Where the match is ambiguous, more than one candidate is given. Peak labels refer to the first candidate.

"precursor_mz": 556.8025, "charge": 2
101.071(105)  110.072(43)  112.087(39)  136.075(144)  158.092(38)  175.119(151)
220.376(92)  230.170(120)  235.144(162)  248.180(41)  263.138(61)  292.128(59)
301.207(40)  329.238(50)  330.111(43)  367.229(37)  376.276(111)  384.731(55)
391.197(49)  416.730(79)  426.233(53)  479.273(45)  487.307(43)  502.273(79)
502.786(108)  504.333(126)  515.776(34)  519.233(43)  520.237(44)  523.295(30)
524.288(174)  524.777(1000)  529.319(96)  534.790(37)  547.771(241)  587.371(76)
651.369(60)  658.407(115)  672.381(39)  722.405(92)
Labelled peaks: 376.276 = y1 | 504.333 = y2 | 651.369 = y3 | 722.405 = y4 | 263.138 = b2 | 391.197 = b3 | 487.307 = y2-NH3 | 587.371 = y3-CH4SO | 658.407 = y4-CH4SO | 235.144 = a2 | 101.071 = imm Q | 136.075 = imm Y | 230.170 = whole tag
Peptide call: VYQAM[+15.9949]QK[+229.1629]
Confidence in the match: very high, 99%
Alternatives: none
Elemental formula: C46[13C]4H82N11[15N]O14S
Calculated mass: 1111.5899 Da
Matched intensity: 31%
Species: Oceanidesulfovibrio marinus
Neutral mass: 1111.590 Da
Order taken from the database: V1-Y2

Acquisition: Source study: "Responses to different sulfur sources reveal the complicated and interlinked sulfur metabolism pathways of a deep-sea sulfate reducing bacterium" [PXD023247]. Taxon: Oceanidesulfovibrio marinus. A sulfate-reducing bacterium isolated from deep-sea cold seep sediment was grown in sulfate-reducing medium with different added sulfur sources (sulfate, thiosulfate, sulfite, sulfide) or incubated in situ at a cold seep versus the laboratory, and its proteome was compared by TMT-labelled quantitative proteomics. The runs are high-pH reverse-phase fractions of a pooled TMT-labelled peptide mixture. The sample: run type: fraction series; strain: CS1; material: cells. Digestion was done with trypsin. Instrument: Q Exactive Plus; fragmentation: HCD.